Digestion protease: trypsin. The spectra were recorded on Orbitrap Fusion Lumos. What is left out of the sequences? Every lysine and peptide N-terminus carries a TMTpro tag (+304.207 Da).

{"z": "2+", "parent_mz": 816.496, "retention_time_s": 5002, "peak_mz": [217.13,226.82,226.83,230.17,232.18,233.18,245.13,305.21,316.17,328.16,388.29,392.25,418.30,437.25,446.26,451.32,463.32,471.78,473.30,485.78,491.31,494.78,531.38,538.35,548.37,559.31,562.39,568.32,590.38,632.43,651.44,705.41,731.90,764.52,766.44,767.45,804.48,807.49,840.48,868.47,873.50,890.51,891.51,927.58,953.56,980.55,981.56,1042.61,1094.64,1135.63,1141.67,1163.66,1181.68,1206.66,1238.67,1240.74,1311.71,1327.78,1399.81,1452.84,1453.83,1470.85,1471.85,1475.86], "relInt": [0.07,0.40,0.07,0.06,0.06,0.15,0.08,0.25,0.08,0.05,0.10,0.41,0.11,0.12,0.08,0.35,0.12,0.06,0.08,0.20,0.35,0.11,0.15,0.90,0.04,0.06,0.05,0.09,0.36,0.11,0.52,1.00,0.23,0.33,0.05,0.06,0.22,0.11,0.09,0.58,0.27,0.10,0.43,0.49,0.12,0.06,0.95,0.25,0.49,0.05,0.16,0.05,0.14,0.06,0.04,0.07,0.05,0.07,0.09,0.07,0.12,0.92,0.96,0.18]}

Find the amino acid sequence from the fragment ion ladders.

The precursor's neutral mass is 1630.977 Da, given m/z 816.496 and charge 2+.

Reading from the C-terminal end, the y series starts at water plus a proton (19.018):
y1 451.32: +432.30 = K(+304.21)
y2 538.35: +87.03 = S
y3 651.44: +113.09 = L/I
y4 764.52: +113.08 = L/I
y5 927.58: +163.06 = Y
y6 1042.61: +115.03 = D
y7 1141.67: +99.06 = V
y8 1240.74: +99.07 = V
The gap from the last y ion to the whole peptide (MH+) is 391.24, which corresponds to S with the terminal +304.21

b series, N-terminal residue first, counted from a proton (1.007):
b1 392.25: +391.24 = S with the terminal +304.21
b2 491.31: +99.06 = V
b3 590.38: +99.07 = V
b4 705.41: +115.03 = D
b5 868.47: +163.06 = Y
b6 981.56: +113.09 = L/I
b7 1094.64: +113.08 = L/I
b8 1181.68: +87.04 = S
From the final b ion to the whole peptide (MH+ minus water): 432.29 = K(+304.21)

The peptide that matches is SVVDYLISK, with a calculated mass of 1630.979 Da. Caveat: nothing in these steps tells L from I.

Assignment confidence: near certain, 99%
Labelled peaks: intact tag 305.21 | b1 392.25 | y1 451.32 | a2 463.32 | b2-H2O 473.30 | b2 491.31 | y2 538.35 | a3 562.39 | b3 590.38 | y3 651.44 | b4 705.41 | y4 764.52 | precursor-H2O 2+ 807.49 | a5 840.48 | b5 868.47 | y5 927.58 | a6 953.56 | b6 981.56 | y6 1042.61 | b7 1094.64 | y7 1141.67 | b8-H2O 1163.66 | b8 1181.68 | y8 1240.74